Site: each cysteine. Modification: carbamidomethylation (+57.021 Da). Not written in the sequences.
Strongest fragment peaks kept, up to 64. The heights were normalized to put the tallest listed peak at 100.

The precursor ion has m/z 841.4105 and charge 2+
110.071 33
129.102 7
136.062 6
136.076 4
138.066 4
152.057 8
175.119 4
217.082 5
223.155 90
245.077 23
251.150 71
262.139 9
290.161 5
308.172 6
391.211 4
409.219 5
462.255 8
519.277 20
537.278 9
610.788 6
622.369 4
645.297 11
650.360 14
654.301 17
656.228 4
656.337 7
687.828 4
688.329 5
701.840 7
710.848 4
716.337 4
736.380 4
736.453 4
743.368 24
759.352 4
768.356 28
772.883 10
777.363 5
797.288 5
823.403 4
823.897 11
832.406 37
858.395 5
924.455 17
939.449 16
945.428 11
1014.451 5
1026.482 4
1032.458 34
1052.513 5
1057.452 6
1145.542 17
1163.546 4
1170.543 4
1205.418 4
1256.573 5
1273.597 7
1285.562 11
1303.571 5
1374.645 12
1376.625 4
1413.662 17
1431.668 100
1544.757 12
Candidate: HIGTQISSDSHGSIDK
Assignment confidence: 99%
Could also be: none found
Chemical formula: C69H112N22O27
Calculated mass: 1680.8067 Da
Error: -0.2 ppm
Intensity explained: 83%
Backbone bonds with an ion: 15 of 15
Taxon: Mus musculus
Measured neutral mass: 1680.806 Da
Order not fixed by the main ion series: none
Ion assignments: 110.07: imm H | 129.10: y1-H2O | 223.16: a2 | 251.15: b2 | 262.14: y2 | 290.16: b3-H2O | 308.17: b3 | 391.21: b4-H2O | 409.22: b4 | 462.26: y4 | 519.28: y5 | 537.28: b5 | 610.79: b12 2+ | 622.37: a6 | 645.30: b13-H2O 2+ | 650.36: b6 | 654.30: b13 2+ | 656.34: y6 | 687.83: y13 2+ | 688.33: y13 2+ M+1 | 701.84: b14-H2O 2+ | 710.85: b14 2+ | 716.34: y14 2+ | 743.37: y7 | 759.35: b15-H2O 2+ | 768.36: b15 2+ | 772.88: y15 2+ | 832.41: parent-H2O 2+ | 858.40: y8 | 939.45: b9 | 945.43: y9 | 1014.45: y10-H2O | 1026.48: b10 | 1032.46: y10 | 1145.54: y11 | 1163.55: b11 | 1256.57: y12-NH3 | 1273.60: y12 | 1374.65: y13 | 1413.66: y14-H2O | 1431.67: y14 | 1544.76: y15

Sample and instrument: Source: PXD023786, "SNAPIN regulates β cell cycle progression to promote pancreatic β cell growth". The biological source of the sample is Mus musculus. Experimental condition: strain: Min6; material: pancreatic beta cell line cells; treatment: anti-Flag pull-down; extract: Flag immunoprecipitation eluate. The digesting enzyme was trypsin. The instrument in this experiment was Orbitrap Fusion Lumos; ions were fragmented by HCD.